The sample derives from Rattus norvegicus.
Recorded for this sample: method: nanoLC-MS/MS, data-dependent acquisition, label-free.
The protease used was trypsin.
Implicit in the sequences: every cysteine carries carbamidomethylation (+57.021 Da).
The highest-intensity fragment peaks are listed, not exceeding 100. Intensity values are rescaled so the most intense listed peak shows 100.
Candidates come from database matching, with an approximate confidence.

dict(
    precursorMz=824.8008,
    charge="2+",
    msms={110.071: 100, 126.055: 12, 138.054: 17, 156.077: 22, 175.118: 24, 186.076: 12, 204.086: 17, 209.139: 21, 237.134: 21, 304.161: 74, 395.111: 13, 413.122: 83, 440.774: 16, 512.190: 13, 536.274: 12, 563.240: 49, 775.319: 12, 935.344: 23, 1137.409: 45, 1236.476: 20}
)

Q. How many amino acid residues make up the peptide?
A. Number of residues: 14.

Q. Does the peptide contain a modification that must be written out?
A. Modifications to report: none.

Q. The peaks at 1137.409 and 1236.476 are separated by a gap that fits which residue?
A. The match is valine (V): gap 99.067, residue mass 99.068.

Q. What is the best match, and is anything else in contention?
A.
#1 CDHVSDCPDGSDER - 0.99

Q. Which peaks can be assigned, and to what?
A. 110.071: imm H, 175.118: y1, 209.139: internal HV-CO, 237.134: internal HV, 304.161: y2, 395.111: b3-H2O, 413.122: b3, 512.190: b4, 563.240: y5, 775.319: y7, 935.344: y8, 1137.409: y10, 1236.476: y11

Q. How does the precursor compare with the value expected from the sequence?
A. Referenced to the computed m/z of 824.8018, the error is -1.2 ppm.

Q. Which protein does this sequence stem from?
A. Low-density lipoprotein receptor-related protein 2 (Lrp2, P98158), residues 127 to 140 (not unique: other genes encoding it, 1).

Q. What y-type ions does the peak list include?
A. y1, y2, y5, y7, y8, y10 and y11.